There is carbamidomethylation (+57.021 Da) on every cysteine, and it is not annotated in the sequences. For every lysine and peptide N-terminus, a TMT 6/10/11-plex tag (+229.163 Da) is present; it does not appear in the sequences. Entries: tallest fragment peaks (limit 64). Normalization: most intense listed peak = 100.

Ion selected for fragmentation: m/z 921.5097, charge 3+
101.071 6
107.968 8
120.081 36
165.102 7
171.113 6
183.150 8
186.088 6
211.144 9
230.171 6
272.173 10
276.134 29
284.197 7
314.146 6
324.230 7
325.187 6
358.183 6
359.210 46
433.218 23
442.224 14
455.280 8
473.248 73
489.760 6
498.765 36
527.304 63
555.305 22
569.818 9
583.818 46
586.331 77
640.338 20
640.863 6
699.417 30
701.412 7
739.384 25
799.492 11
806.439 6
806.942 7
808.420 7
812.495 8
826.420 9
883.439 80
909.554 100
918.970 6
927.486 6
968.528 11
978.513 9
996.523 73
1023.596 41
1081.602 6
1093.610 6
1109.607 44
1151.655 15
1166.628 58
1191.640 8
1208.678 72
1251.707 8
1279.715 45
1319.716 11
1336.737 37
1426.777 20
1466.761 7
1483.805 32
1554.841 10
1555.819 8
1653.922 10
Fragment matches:
101.07: Q immonium
120.08: F immonium
171.11: int. GL
183.15: int. PL-CO
186.09: int. QG
211.14: int. PL
230.17: intact tag
272.17: y(2)
276.13: int. FQ
284.20: int. GLL
314.15: int. QGQ
324.23: int. PLL
325.19: int. NPL
358.18: int. NSR
359.21: b(1)
455.28: y(8) 2+
473.25: y(4)
527.30: b(3)
586.33: y(5)
699.42: y(6)
739.38: b(5)
812.50: y(7)
826.42: b(6)
883.44: b(7)
909.55: y(8)
968.53: a(8)
978.51: b(8)-H2O
996.52: b(8)
1023.60: y(9)
1109.61: b(9)
1151.66: y(10)
1166.63: b(10)
1191.64: y(11)-NH3
1208.68: y(11)
1279.72: b(11)
1319.72: y(12)-NH3
1336.74: y(12)
1426.78: b(12)
1483.81: y(13)
1554.84: b(13)
1653.92: y(15)
Putative peptide: EPAPDSGLLGLFQGQNPLLLNSRP
ID confidence: 99%
Could also be: none close
Elemental formula: C121[13C]4H201N32[15N]O37
Calculated mass: 2761.4966 Da
Explained intensity: 81%
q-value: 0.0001
Protein: RCG22622 (Isoc2a, A6KNQ0)
Measured neutral mass: 2761.507 Da
Residues the ladder does not order: P2-A3, P4-D5, N21-S22, R23-P24

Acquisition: Sample from Rattus norvegicus. Sample conditions: material: adenohypophysis; multiplexed conditions: negative control and GnRH (gonadorelin) treated. The peptides come from proteins digested with trypsin. Run on Q Exactive HF, fragmented with HCD.